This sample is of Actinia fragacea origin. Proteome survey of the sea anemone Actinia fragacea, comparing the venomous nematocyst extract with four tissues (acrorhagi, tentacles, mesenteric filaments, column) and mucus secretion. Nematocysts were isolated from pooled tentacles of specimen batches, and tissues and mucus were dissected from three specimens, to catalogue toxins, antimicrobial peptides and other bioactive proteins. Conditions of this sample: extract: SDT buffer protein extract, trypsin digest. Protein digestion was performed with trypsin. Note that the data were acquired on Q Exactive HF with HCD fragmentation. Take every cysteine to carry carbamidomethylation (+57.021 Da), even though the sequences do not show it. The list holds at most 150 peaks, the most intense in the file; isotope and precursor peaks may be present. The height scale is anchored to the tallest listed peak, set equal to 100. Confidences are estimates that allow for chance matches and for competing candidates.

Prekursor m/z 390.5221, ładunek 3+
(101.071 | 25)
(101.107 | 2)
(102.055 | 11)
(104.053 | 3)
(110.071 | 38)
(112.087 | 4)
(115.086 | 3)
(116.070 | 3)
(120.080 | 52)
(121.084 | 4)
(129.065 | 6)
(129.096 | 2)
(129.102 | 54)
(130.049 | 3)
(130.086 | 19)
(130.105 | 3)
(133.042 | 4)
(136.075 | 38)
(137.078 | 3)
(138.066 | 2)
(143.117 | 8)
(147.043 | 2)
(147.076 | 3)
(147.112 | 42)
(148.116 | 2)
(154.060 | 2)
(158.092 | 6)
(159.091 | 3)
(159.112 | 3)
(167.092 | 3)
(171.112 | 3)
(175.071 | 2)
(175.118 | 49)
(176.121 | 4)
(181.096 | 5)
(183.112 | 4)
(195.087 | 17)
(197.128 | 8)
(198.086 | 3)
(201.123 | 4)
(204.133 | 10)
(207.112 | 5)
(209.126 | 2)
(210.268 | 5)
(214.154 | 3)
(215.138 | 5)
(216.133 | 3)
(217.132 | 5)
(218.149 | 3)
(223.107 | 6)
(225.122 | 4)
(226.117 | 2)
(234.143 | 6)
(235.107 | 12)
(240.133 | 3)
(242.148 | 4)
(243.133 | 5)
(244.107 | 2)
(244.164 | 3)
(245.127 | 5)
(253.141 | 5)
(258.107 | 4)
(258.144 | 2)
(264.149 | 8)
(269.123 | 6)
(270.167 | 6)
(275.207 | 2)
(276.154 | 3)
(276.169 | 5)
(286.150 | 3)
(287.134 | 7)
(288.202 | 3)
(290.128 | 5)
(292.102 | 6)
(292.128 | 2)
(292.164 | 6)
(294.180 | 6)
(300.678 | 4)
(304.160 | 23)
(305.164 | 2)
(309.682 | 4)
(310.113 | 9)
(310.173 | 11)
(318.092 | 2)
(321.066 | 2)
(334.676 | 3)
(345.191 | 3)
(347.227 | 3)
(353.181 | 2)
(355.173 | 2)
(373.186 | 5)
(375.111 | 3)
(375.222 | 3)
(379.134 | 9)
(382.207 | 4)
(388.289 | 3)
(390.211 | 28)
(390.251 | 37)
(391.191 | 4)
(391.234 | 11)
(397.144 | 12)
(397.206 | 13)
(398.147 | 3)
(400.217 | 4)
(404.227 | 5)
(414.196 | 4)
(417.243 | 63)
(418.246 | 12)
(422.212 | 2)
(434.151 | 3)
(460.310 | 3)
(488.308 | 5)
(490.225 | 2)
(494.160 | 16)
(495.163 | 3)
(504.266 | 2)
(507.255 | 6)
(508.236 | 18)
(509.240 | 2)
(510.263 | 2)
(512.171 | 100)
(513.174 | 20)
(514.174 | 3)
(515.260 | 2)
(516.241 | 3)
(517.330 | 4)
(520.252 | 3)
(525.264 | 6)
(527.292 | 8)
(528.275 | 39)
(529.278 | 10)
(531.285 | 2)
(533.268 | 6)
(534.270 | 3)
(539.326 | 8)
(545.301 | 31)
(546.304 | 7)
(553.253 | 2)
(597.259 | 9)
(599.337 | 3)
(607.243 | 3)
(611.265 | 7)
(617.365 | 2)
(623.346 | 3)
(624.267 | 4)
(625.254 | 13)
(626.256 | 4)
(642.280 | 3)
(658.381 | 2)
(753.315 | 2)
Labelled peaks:
- 101.071: Imm-Q
- 102.055: Imm-E
- 110.071: Imm-H
- 112.087: Imm-R-NH3
- 158.092: y1-NH3
- 167.092: a2
- 175.118: y1
- 176.121: y1 13C
- 195.087: b2
- 209.126: y3 2+
- 214.154: internal LQ-CO
- 215.138: internal LE-CO
- 225.122: internal LE-H2O
- 242.148: internal LQ
- 243.133: internal LE
- 264.149: y4-H2O 2+
- 286.150: y2-H2O
- 287.134: y2-NH3
- 292.102: b3-H2O
- 304.160: y2
- 305.164: y2 13C
- 310.113: b3
- 318.092: internal DSD
- 375.111: internal GDSD
- 379.134: b4-H2O
- 397.144: b4
- 398.147: b4 13C
- 400.217: y3-NH3
- 417.243: y3
- 418.246: y3 13C
- 422.212: y7-NH3 2+
- 494.160: b5-H2O
- 495.163: b5-H2O 13C
- 508.236: y9-NH3 2+
- 512.171: b5
- 513.174: b5 13C
- 514.174: b5 13C2
- 527.292: y4-H2O
- 528.275: y4-NH3
- 529.278: y4-NH3 13C
- 545.301: y4
- 546.304: y4 13C
- 597.259: a6
- 607.243: b6-H2O
- 625.254: b6
- 626.256: b6 13C
- 658.381: y5
- 753.315: b7
Suggested sequence: HGDSDLQLER
ID confidence: secure, 99%
PTMs: none
Monoisotopic mass: 1168.5473 Da
Error: -2.4 ppm
Backbone bonds with an ion: 8 of 9
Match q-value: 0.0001
Peptide ends: one end was not made by the enzyme